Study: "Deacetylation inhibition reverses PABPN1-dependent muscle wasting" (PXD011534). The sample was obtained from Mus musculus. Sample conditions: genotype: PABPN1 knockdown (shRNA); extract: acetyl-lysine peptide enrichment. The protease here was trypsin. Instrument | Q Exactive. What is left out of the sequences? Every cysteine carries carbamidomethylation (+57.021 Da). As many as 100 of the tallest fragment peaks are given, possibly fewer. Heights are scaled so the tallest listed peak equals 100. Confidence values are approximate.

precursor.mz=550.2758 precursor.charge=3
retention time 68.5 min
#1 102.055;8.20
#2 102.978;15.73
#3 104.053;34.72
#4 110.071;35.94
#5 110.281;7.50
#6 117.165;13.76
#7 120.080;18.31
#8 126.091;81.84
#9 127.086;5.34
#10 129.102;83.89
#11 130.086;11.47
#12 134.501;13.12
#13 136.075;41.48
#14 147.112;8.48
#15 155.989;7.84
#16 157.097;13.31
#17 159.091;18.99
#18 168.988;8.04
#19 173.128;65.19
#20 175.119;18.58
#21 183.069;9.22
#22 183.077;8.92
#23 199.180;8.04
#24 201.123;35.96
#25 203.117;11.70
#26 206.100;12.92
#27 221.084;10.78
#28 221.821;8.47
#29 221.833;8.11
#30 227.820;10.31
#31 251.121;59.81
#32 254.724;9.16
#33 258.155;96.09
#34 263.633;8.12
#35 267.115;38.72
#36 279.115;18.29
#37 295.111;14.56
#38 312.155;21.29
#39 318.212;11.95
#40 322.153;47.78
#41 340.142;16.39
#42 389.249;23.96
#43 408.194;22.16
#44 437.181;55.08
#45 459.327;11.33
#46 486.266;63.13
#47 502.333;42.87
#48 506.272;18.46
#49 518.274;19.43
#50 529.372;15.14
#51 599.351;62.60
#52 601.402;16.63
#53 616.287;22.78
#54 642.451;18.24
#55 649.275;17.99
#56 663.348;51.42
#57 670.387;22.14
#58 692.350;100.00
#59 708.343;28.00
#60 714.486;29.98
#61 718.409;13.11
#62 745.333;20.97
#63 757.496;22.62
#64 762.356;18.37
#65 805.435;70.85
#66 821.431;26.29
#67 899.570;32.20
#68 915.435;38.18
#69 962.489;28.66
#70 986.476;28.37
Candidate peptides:
1. MAHYLEK(+42.01)ALLDM(+15.99)R (99%)
Chemical formula: C72H117N19O21S2 | Monoisotopic mass: 1647.8113 Da | Precursor mass error: -3.5 ppm | From protein: Carnitine O-acetyltransferase (Crat, P47934) | Organism: Mus musculus
Peak annotations: 102.055 [E immonium], 104.053 [M immonium], 110.071 [H immonium], 126.091 [K(ac)-17 immonium], 136.075 [Y immonium], 175.119 [y1], 258.155 [y2-64], 322.153 [y2], 340.142 [b3], 437.181 [y3], 486.266 [y4-64], 599.351 [y5-64], 616.287 [b5], 663.348 [y5], 670.387 [y6-64], 745.333 [b6], 915.435 [b7], 986.476 [b8]